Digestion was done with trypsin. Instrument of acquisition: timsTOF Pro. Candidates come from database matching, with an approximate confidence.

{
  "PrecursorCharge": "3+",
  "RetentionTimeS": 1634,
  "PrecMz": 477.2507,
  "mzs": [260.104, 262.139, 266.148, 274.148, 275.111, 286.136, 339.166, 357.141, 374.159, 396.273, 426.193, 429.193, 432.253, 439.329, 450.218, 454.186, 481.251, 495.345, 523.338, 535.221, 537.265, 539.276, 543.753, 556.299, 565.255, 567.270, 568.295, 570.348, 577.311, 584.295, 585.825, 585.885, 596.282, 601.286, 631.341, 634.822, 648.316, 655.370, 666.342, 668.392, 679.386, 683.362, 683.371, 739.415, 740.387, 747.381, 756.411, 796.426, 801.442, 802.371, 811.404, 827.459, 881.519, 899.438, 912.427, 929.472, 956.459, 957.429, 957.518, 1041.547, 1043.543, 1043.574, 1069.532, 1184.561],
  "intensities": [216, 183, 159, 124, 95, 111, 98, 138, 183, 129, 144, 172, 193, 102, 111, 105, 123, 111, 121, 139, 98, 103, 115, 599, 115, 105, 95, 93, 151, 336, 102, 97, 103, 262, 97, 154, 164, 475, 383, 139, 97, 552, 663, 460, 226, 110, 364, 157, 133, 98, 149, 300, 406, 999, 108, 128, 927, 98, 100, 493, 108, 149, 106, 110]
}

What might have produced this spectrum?
VC[Carbamidomethyl]GRPLVTDGIDK (high)

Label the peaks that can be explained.
260.104 (b2+), 262.139 (y2+), 577.311 (y11-NH3++), 585.825 (y11++), 648.316 (y6+), 655.370 (a6+), 666.342 (b6-NH3+), 683.362 (b6+), 747.381 (y7+), 957.518 (y9+)

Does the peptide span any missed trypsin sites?
None were missed.